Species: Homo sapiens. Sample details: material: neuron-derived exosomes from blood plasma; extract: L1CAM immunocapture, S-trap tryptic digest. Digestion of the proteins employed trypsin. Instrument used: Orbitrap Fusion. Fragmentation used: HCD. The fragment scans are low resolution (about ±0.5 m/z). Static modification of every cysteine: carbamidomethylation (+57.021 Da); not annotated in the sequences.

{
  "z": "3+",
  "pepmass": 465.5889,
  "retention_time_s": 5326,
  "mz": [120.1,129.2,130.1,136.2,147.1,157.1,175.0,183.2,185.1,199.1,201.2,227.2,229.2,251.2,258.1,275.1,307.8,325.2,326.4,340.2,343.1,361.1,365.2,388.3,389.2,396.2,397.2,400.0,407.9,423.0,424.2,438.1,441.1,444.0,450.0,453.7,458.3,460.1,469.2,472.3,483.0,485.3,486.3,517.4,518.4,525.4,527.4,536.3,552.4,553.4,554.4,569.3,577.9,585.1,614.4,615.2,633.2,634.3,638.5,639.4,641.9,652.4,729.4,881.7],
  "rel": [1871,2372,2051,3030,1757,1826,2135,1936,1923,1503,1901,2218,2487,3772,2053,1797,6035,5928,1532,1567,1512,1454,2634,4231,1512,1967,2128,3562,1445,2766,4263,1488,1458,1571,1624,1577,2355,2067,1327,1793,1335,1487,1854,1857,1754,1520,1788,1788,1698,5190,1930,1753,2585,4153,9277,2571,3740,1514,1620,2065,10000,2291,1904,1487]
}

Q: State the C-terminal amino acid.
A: K (lysine).

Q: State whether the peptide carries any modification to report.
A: No, none to report.

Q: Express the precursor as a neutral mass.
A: With 1.00728 as the proton mass, (m/z − 1.00728) × 3 = 1393.745 Da.

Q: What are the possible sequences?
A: PLNVEIDPEIQK
Probability correct: 0.95

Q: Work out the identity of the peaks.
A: 147.1: y1, 183.2: a2, 275.1: y2, 307.8: y5++, 325.2: b3, 365.2: y6++, 388.3: y3, 389.2: y3 M+1, 424.2: b4, 486.3: y8++, 517.4: y4, 553.4: b5, 554.4: b5 M+1, 614.4: y5, 615.2: y5 M+1, 729.4: y6

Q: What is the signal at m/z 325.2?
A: The peak at m/z 325.2 is the ion b3, which here means the first 3 residues (PLN), charge 1+.

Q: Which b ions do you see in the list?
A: b3, b4 and b5.

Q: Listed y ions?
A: y1, y2, y3, y4, y5, y6 and y8.

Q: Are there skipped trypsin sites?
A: Missed cleavages: none.